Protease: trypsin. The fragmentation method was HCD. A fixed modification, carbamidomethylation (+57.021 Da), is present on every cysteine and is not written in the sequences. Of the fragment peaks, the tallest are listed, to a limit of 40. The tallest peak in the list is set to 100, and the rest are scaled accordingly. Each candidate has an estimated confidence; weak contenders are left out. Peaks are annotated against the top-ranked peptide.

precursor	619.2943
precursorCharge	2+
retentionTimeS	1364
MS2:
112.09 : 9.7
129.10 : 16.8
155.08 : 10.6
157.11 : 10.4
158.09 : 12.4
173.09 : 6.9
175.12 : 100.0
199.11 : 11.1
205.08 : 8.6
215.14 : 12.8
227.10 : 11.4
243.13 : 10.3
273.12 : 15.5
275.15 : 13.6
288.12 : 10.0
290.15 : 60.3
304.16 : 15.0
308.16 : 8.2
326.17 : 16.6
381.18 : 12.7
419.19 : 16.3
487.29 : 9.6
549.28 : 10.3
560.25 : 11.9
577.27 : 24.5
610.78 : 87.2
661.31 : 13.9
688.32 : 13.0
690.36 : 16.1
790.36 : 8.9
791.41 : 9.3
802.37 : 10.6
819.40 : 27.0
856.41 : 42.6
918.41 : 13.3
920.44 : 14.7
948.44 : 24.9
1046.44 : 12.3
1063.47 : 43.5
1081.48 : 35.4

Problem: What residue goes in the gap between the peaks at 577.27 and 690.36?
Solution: They sit 113.09 apart, and that matches leucine or isoleucine (L/I) (residue mass 113.08).

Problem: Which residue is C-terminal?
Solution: That is arginine (R).

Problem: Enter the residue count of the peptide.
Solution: It has 9 residues.

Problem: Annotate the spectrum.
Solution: Imm-R-NH3 112.09, y1-H2O 157.11, y1-NH3 158.09, y1 175.12, int. EI-CO 215.14, int. EI 243.13, y2-NH3 273.12, y2 290.15, y3 419.19, a4 549.28, b4-NH3 560.25, b4 577.27, prec-NH3++ 610.78, y5 661.31, b5 690.36, y6 790.36, b6-NH3 802.37, b6 819.40, y7 918.41, a7 920.44, b7 948.44, b8-NH3 1046.44, b8 1063.47, y8 1081.48

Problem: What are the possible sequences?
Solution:
- RYQEIEEDR	85%